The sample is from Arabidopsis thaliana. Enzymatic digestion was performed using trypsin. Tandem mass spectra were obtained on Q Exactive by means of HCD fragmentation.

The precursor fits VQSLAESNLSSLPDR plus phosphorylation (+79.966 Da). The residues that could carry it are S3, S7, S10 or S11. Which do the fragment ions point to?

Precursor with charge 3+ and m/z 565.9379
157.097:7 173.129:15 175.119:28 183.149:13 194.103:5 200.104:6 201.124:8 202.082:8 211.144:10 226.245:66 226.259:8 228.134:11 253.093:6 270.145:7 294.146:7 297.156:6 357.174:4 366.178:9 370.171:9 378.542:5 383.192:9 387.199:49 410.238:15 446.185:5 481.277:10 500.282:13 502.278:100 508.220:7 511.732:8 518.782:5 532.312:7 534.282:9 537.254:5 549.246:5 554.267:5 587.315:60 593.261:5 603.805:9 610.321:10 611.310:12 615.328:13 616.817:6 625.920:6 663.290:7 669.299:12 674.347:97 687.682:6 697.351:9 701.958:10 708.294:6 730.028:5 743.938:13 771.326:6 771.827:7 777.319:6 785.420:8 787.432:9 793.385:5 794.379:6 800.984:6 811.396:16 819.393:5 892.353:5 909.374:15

The ions b4 at 508.220 and b6 at 708.294 fit S3 and not S7. The ion evidence from y6 at 674.347, y7 at 787.432 and b8 at 909.374 matches a modified S3 and not a modification on S10. The fragment evidence, y5 at 587.315, y6 at 674.347 and b8 at 909.374, agrees with S3 but not with S11. The modification is assigned to S3: VQS(+79.97)LAESNLSSLPDR.

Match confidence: probable
Peak labels: 175.119 y1; 387.199 y3; 194.103 y3^2; 500.282 y4; 587.315 y5; 674.347 y6; 787.432 y7; 228.134 b2; 508.220 b4; 708.294 b6; 909.374 b8; 370.171 y3-NH3; 297.156 b3-H3PO4; 410.238 b4-H3PO4; 481.277 b5-H3PO4; 610.321 b6-H3PO4; 697.351 b7-H3PO4; 777.319 b7-H2O; 811.396 b8-H3PO4; 892.353 b8-NH3; 173.129 internal LS-CO; 183.149 internal LP-CO; 201.124 internal LS; 202.082 internal SN; 211.144 internal LP